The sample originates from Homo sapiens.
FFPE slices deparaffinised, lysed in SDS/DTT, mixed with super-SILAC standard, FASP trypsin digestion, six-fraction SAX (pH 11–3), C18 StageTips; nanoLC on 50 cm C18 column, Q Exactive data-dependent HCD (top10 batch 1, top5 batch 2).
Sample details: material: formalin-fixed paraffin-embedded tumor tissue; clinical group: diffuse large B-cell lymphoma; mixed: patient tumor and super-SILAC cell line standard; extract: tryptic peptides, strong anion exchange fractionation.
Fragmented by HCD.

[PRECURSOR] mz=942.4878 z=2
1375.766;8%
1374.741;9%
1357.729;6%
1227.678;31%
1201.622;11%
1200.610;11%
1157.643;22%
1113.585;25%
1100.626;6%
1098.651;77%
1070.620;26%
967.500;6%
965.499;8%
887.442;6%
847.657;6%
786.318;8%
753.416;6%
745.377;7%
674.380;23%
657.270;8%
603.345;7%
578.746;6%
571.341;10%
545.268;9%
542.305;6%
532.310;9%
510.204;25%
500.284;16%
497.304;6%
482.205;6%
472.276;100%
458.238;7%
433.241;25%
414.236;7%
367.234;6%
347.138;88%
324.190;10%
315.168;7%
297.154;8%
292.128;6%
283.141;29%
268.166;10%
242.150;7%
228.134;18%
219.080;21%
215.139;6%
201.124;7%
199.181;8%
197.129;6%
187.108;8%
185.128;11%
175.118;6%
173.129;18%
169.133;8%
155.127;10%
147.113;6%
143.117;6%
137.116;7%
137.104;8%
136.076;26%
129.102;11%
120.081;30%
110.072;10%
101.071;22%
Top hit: M(+15.99)AQYFEPLTLAAVGAASK, probability 99%
Mods: oxidation on M1 | Bonds covered: 10 of 17 | Species: Homo sapiens
Fragment annotation:
| m/z | ion |
|---|---|
| 101.071 | Imm-Q |
| 120.081 | Imm-F |
| 129.102 | y1-H2O |
| 136.076 | Imm-Y |
| 147.113 | y1 |
| 185.128 | internal-LA |
| 197.129 | internal-LT-H2O |
| 215.139 | internal-LT |
| 219.080 | b2 |
| 228.134 | internal-AVG |
| 242.150 | internal-AAV |
| 283.141 | b3-CH4SO |
| 292.128 | internal-QY |
| 347.138 | b3 |
| 433.241 | y5 |
| 482.205 | a4 |
| 510.204 | b4 |
| 532.310 | y6 |
| 603.345 | y7 |
| 657.270 | b5 |
| 674.380 | y8 |
| 786.318 | b6 |
| 1098.651 | y12 |
| 1227.678 | y13 |
| 1357.729 | y14-NH3 |